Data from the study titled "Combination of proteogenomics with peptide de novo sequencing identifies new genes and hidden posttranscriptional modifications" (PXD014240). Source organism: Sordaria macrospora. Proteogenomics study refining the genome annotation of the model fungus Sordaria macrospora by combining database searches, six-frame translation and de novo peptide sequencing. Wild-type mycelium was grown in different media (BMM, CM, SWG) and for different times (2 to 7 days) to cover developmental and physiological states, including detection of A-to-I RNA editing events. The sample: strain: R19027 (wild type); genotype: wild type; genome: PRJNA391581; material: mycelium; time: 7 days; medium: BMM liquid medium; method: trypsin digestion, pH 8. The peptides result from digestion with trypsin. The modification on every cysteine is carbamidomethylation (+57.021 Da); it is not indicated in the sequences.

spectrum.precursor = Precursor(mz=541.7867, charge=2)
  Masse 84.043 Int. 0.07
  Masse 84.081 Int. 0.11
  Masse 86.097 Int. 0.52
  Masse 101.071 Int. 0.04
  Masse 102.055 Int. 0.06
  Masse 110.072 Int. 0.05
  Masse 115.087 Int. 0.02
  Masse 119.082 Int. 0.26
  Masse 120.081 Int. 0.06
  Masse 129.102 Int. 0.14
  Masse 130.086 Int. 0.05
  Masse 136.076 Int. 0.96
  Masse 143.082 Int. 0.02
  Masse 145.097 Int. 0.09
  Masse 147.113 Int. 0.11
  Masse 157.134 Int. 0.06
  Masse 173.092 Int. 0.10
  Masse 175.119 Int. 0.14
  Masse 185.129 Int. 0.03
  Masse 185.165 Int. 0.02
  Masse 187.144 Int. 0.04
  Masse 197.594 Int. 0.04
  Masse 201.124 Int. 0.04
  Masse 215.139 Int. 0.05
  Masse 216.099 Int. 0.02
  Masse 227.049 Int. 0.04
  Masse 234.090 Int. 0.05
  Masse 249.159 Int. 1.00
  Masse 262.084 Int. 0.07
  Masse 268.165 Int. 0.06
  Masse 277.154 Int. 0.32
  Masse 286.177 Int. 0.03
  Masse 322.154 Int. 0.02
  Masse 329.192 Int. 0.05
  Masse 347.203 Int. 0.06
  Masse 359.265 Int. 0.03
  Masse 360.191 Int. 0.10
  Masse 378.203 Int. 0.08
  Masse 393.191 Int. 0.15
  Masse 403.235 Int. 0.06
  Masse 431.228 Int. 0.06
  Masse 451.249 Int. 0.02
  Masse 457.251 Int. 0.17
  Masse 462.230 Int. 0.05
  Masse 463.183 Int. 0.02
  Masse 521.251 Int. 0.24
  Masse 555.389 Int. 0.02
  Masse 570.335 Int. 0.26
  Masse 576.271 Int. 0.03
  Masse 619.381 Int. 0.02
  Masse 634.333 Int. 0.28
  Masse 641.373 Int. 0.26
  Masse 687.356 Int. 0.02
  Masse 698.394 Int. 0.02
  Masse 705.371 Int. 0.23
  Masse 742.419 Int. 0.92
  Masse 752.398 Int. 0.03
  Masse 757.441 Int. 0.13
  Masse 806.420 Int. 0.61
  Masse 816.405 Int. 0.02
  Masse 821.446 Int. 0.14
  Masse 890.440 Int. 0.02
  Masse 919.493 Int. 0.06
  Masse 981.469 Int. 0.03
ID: YLTALQAM(+15.99)R
Chance of being right: 99%
Mods: oxidation on M8
Molecular formula: C47H79N13O14S
Source protein: Dilute domain-containing protein (SMACR_02498, A0A8S8ZHZ0)
Taxon: Sordaria macrospora
Measured neutral mass: 1081.559 Da
Ion assignments: {"imm(Q-NH3)": 84.043, "imm(L/I)": 86.097, "imm(Q)": 101.071, "imm(Y)": 136.076, "int. TA-CO": 145.097, "int. AL-CO": 157.134, "int. TA": 173.092, "y(1)": 175.119, "int. AL": 185.129, "int. LT-CO": 187.144, "int. LT": 215.139, "a(2)": 249.159, "int. LTA-H2O": 268.165, "b(2)": 277.154, "int. LTA": 286.177, "y(2)": 322.154, "y(3)-CH4SO": 329.192, "b(3)-H2O": 360.191, "b(3)": 378.203, "y(3)": 393.191, "b(4)-H2O": 431.228, "y(8)-H2O++": 451.249, "y(4)-CH4SO": 457.251, "y(4)": 521.251, "y(5)-CH4SO": 570.335, "y(5)": 634.333, "y(6)-CH4SO": 641.373, "y(6)": 705.371, "y(7)-CH4SO": 742.419, "y(7)": 806.420, "b(8)-H2O": 890.440}